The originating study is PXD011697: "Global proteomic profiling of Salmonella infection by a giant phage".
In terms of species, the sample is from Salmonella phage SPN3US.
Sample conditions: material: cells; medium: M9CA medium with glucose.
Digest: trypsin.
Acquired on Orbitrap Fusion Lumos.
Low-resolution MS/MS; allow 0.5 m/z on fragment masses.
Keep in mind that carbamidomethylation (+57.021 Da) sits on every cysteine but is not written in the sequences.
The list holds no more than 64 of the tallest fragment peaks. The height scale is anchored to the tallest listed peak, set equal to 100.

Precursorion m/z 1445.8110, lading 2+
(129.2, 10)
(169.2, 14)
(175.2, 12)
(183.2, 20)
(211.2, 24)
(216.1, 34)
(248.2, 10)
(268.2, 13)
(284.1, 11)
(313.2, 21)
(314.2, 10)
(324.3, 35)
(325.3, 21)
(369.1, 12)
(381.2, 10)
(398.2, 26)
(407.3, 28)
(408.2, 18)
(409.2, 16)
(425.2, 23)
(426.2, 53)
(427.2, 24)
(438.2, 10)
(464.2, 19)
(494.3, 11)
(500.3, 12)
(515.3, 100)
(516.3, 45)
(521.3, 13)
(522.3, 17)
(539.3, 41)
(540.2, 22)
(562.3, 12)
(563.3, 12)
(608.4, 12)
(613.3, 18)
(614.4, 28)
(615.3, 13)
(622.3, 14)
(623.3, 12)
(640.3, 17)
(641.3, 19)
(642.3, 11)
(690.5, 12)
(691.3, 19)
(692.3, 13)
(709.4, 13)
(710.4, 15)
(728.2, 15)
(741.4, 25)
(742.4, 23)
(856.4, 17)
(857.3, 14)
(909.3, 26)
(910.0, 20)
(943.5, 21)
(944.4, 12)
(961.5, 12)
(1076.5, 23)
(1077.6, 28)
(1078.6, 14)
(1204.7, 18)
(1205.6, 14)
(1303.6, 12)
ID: TNPLLTSFSLPPFSAIKPEHVVPAVTK
Posterior probability: 90%
Not ruled out: n/a
Formula: C136H216N32O37; Precursor mass error: +2.4 ppm; Intensity explained: 47%; Cleavages seen: 12 of 26; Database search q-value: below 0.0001; Neutral mass: 2889.607 Da
Labelled peaks:
(129.2, 10) [y1-H2O]
(169.2, 14) [?]
(175.2, 12) [?]
(183.2, 20) [?]
(211.2, 24) [?]
(216.1, 34) [b2]
(248.2, 10) [y2]
(268.2, 13) [?]
(284.1, 11) [?]
(313.2, 21) [b3]
(314.2, 10) [?]
(324.3, 35) [?]
(325.3, 21) [?]
(369.1, 12) [?]
(381.2, 10) [?]
(398.2, 26) [a4]
(407.3, 28) [?]
(408.2, 18) [?]
(409.2, 16) [?]
(425.2, 23) [?]
(426.2, 53) [b4]
(427.2, 24) [?]
(438.2, 10) [?]
(464.2, 19) [?]
(494.3, 11) [?]
(500.3, 12) [?]
(515.3, 100) [y5]
(516.3, 45) [y5 iso1]
(521.3, 13) [b5-H2O]
(522.3, 17) [b5-NH3]
(539.3, 41) [b5]
(540.2, 22) [?]
(562.3, 12) [?]
(563.3, 12) [?]
(608.4, 12) [?]
(613.3, 18) [?]
(614.4, 28) [y6]
(615.3, 13) [y6 iso1]
(622.3, 14) [b6-H2O]
(623.3, 12) [?]
(640.3, 17) [b6]
(641.3, 19) [?]
(642.3, 11) [?]
(690.5, 12) [?]
(691.3, 19) [?]
(692.3, 13) [?]
(709.4, 13) [b7-H2O]
(710.4, 15) [b7-NH3]
(728.2, 15) [?]
(741.4, 25) [?]
(742.4, 23) [?]
(856.4, 17) [b8-H2O]
(857.3, 14) [?]
(909.3, 26) [y17++]
(910.0, 20) [?]
(943.5, 21) [b9-H2O]
(944.4, 12) [?]
(961.5, 12) [b9]
(1076.5, 23) [y10]
(1077.6, 28) [?]
(1078.6, 14) [?]
(1204.7, 18) [y11]
(1205.6, 14) [y11 iso1]
(1303.6, 12) [?]